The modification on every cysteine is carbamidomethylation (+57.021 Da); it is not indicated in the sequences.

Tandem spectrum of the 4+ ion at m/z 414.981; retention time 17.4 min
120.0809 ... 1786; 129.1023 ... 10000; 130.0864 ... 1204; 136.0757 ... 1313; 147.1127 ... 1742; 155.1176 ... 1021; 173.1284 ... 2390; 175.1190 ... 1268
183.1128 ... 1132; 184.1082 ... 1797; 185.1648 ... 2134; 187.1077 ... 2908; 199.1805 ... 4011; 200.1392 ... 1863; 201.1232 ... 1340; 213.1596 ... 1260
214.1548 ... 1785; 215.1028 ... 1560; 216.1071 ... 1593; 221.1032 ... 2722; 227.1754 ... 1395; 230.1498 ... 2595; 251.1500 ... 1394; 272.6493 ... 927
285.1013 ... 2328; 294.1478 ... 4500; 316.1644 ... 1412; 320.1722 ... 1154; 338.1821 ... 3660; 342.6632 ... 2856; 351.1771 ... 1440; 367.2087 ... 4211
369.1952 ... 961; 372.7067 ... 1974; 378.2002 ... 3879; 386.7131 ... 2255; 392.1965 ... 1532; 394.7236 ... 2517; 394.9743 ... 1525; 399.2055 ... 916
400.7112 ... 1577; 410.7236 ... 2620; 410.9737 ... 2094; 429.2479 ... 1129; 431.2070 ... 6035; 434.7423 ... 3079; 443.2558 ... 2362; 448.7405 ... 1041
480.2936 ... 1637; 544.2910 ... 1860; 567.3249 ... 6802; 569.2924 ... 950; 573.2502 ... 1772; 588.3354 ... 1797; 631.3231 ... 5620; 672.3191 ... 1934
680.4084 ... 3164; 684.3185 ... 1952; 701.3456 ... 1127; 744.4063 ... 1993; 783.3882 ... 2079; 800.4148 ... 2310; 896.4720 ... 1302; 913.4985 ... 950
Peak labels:
ion	m/z
y1-H2O	129.1023
y5-CH4SO	567.3249
y3	431.2070
y5	631.3231
y2	294.1478
y3-CH4SO	367.2087
internal SLH	338.1821
y6-CH4SO	680.4084
b6-NH3(2+)	342.6632
p-NH3(4+)	410.7236
y2-CH4SO	230.1498
b7	800.4148
p-NH3(4+) 13C	410.9737
b7-NH3	783.3882
y6	744.4063
y6(2+)	372.7067
b6-NH3	684.3185
b2	200.1392
y4	544.2910
y3-CH4SO(2+)	184.1082
y1	147.1127
y4-CH4SO	480.2936
y3(2+)	216.1071
b7(2+)	400.7112
b7-NH3(2+)	392.1965
b6(2+)	351.1771
y5(2+)	316.1644
b8-NH3	896.4720
y1-NH3	130.0864
internal SLH-H2O	320.1722
b2-NH3	183.1128
y7(2+)	429.2479
b6	701.3456
b8-NH3(2+)	448.7405
b5-NH3	569.2924
b8	913.4985
y4(2+)	272.6493
Best candidate: KAKEEDVLLSLHM[Oxidation]K
Confidence: 99%
PTMs: oxidation on M13 | Formula: C72H125N19O23S | Calculated monoisotopic mass: 1655.8916 Da | Matched intensity: 63% | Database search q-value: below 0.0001 | Observed mass: 1655.895 Da

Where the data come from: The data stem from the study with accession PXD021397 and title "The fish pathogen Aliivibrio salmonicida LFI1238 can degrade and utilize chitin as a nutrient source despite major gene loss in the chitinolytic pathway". The sample material stems from Aliivibrio salmonicida LFI1238. Sample details: strain: LFI1238; medium: minimal medium with 1% beta-chitin as sole carbon source; time: mid-exponential phase. Peptides were generated by digestion with trypsin. The mass spectrometer used was Q Exactive, with HCD as the fragmentation method.